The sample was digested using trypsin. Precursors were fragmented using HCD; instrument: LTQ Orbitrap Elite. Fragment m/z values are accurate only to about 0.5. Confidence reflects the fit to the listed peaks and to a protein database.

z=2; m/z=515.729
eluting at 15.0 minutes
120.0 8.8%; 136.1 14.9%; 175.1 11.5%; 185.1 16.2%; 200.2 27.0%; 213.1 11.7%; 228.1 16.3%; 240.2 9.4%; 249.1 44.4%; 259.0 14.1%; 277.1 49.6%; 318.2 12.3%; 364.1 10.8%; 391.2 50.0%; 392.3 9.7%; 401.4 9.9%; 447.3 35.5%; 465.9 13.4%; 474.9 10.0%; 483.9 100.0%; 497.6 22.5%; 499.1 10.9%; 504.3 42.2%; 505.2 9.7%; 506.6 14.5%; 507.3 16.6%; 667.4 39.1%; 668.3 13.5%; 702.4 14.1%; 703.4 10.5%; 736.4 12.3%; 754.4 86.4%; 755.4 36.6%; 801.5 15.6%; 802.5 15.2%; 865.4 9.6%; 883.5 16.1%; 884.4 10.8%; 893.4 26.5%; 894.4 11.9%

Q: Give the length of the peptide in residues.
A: It has 8 residues.

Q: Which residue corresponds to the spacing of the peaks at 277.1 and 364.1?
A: They sit 87.0 apart, and that matches serine (S) (residue mass 87.0).

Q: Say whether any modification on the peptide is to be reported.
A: Yes, this peptide carries oxidation on M1.

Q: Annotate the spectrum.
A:
y6	754.4
y3	391.2
b2	277.1
a2	249.1
y4	504.3
y5	667.4
y6 iso1	755.4
y7	883.5
immonium Y	136.1
p-H2O++	506.6
b2-H2O	259.0
y5 iso1	668.3
y1	175.1
y7 iso1	884.4
b3	364.1
y4 iso1	505.2
y3 iso1	392.3
y7-H2O	865.4
a1	120.0

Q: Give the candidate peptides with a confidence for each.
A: M[Oxidation]ESYLSER, 99%

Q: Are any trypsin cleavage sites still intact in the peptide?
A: No missed cleavages.

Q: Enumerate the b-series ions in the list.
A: b2 and b3.

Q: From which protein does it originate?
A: PHP domain protein (Ccel_2292, B8I4X5, Ruminiclostridium cellulolyticum), residues 227 to 234.